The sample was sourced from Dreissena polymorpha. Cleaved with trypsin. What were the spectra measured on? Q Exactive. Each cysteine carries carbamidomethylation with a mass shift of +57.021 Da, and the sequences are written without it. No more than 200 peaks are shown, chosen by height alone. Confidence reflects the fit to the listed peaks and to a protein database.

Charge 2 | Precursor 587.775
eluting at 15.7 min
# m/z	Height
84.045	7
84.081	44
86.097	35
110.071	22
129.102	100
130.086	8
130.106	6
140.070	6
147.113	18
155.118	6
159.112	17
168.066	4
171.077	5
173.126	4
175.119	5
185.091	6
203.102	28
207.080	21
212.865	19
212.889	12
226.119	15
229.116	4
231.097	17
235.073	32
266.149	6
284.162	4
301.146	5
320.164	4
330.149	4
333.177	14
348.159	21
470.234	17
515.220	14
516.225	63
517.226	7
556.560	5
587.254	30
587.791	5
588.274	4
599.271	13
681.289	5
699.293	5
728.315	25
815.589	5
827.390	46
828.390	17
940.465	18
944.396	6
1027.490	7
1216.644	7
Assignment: M[Oxidation]SIVEEHGEK
Confidence: 0.99
Alternative assignments: none in contention
Modified residues: oxidation on M1; Monoisotopic mass: 1173.5336 Da; Explained intensity: 61%; Cleavages seen: 8 of 9; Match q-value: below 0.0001; Neutral mass: 1173.535 Da; Residues whose order the peaks leave open: G8-E9
Marked peaks: 84.045 E-H2O immonium, 84.081 K-NH3 immonium, 86.097 L/I immonium, 110.071 H immonium, 129.102 y1-H2O, 130.086 y1-NH3, 130.106 y1-H2O isotope, 147.113 y1, 171.077 b2-CH4SO, 207.080 a2, 229.116 int VE, 235.073 b2, 320.164 a3, 330.149 b3-H2O, 333.177 y3, 348.159 b3, 470.234 y4, 599.271 y5, 728.315 y6, 827.390 y7, 828.390 y7 isotope, 940.465 y8, 1027.490 y9